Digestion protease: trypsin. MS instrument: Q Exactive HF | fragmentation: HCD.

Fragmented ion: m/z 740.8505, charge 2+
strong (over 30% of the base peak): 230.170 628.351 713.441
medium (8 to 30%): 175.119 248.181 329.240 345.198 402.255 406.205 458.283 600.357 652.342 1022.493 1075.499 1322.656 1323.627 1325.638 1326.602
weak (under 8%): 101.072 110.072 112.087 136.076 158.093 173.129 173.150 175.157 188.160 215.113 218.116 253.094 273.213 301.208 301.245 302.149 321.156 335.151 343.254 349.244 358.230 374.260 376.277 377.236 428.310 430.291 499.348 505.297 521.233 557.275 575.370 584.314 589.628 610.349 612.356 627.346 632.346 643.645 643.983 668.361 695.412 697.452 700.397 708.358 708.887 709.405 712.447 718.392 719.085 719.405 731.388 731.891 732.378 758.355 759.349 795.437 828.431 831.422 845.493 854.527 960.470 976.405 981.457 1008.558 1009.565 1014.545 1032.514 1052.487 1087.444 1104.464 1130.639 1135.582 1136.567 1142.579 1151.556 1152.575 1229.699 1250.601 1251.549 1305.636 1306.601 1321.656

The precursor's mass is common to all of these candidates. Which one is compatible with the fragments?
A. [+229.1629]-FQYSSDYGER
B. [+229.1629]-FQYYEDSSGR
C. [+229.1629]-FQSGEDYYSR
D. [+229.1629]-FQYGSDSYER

Select B ([+229.1629]-FQYYEDSSGR).

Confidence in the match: 99%
Explained peaks:
101.07  immonium Q
112.09  immonium R-NH3
136.08  immonium Y
158.09  y1-NH3
175.12  y1
215.11  y2-NH3
230.17  intact tag
302.15  y3-NH3
349.24  a1
377.24  b1
406.21  y4
505.30  b2
521.23  y5
668.36  b3
831.42  b4
960.47  b5
976.41  y8
1075.50  b6
1087.44  y9-NH3
1104.46  y9